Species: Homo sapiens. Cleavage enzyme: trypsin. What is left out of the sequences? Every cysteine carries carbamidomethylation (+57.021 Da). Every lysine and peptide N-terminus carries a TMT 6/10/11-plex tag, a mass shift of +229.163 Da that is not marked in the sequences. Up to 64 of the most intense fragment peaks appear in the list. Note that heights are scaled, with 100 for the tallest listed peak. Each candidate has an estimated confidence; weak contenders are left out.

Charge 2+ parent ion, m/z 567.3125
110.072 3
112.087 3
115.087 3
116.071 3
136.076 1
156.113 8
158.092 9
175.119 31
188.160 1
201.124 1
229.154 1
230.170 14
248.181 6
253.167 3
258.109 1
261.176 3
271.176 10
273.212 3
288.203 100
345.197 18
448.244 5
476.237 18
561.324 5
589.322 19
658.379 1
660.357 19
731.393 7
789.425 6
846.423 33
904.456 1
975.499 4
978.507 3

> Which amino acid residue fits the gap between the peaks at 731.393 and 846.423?
It works out to 115.030, which fits aspartate (D) (residue mass 115.027).

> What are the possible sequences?
DMLAADLR
Confidence: secure
Other possibilities: none

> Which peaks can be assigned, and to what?
immonium R-NH3 = 112.087, y1-NH3+ = 158.092, y1+ = 175.119, cleaved tag = 230.170, internal AAD = 258.109, y2-NH3+ = 271.176, y2+ = 288.203, b1+ = 345.197, a2+ = 448.244, b2+ = 476.237, a3+ = 561.324, b3+ = 589.322, b4+ = 660.357, b5+ = 731.393, y7+ = 789.425, b6+ = 846.423